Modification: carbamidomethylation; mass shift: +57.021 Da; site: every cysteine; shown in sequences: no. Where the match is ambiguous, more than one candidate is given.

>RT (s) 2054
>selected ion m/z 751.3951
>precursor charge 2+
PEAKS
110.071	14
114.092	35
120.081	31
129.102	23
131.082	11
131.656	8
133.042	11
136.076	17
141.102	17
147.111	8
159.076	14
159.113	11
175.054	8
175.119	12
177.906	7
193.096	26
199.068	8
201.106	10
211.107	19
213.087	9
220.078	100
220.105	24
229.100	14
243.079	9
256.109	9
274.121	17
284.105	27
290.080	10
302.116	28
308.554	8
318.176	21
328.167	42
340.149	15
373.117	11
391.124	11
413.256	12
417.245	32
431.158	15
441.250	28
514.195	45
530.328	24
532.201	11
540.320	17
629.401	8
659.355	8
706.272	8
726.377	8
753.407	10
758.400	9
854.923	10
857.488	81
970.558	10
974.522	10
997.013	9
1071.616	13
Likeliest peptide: (ac)-VCETIPMVLVGNK (90%)
Mods: acetylation on the N-terminus
Theoretical neutral mass: 1500.7680 Da
Intensity explained: 51%
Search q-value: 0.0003
Protein match: GTP-binding nuclear protein Ran (P38545)
Order not shown by the fragments: V1-C2, P6-M7, G11-N12
Fragment annotation:
114.092  a1
129.102  y1-H2O
133.042  Imm-C(cam)
147.111  y1
274.121  a2
284.105  b2-H2O
302.116  b2
318.176  y3
328.167  int(PMV)
373.117  int(CET-H2O)
391.124  int(CET)
417.245  y4
431.158  b3
441.250  int(IPMV)
514.195  b4-H2O
530.328  y5
532.201  b4
540.320  int(PMVLV)
629.401  y6
857.488  y8
970.558  y9
1071.616  y10

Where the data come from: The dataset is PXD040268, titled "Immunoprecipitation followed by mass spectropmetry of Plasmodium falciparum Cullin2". Source species: Plasmodium falciparum 3D7. Sample details: material: asexual blood-stage parasites (saponin-isolated); genotype: PfCullin-2-cDDHA knock-in (HA-tagged); treatment: bait PfCullin-2-HA; extract: anti-HA immunoprecipitate. Proteins were cut into peptides with trypsin. Fragmentation was carried out by HCD, with Q Exactive HF as the instrument.